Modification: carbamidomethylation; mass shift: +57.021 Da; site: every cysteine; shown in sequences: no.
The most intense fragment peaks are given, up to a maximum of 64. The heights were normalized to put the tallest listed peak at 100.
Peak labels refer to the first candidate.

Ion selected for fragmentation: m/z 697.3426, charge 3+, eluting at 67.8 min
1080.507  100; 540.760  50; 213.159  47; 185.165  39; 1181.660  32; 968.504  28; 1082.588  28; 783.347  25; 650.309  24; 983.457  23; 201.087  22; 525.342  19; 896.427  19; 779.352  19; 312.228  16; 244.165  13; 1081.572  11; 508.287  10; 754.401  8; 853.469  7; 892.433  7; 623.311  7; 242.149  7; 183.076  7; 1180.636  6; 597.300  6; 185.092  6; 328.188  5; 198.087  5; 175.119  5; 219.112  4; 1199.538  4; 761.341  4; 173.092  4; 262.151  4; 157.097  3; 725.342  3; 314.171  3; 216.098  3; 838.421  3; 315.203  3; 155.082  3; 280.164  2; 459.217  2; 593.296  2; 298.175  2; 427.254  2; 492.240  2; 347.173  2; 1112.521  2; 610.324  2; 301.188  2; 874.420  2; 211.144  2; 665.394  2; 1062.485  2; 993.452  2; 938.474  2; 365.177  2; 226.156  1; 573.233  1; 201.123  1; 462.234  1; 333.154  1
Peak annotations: 175.119 y1+ | 492.240 y4+ | 593.296 y5+ | 650.309 y6+ | 779.352 y7+ | 892.433 y8+ | 1112.521 y10+ | 1199.538 y11+ | 216.098 b3+ | 761.341 y7-H2O+ | 198.087 b3-H2O+ | 874.420 b9-NH3+
Rank 1: GSAITQFSVSGYLEGTTTDR, probability 0.90
Monoisotopic mass: 2088.9964 Da | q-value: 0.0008 | From protein: Nucleoporin NUP37 (SMACR_12120, A0A8S8ZJ34) | Taxon: Sordaria macrospora | Measured neutral mass: 2089.006 Da
Probably co-isolated: VIVIDVNDPLAPK, 2+, precursor 696.91. Ions: 213.159 b2+ | 244.165 y2+ | 312.228 b3+ | 315.203 y3+ | 525.342 y5+ | 968.504 y9+

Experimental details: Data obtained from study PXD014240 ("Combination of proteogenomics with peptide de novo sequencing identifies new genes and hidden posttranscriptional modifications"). organism=Sordaria macrospora. Recorded for this sample: strain: R19027 (wild type); genotype: wild type; genome: PRJNA391581; material: mycelium; time: 7 days; medium: BMM liquid medium; method: trypsin digestion, pH 8. The proteins underwent trypsin digestion.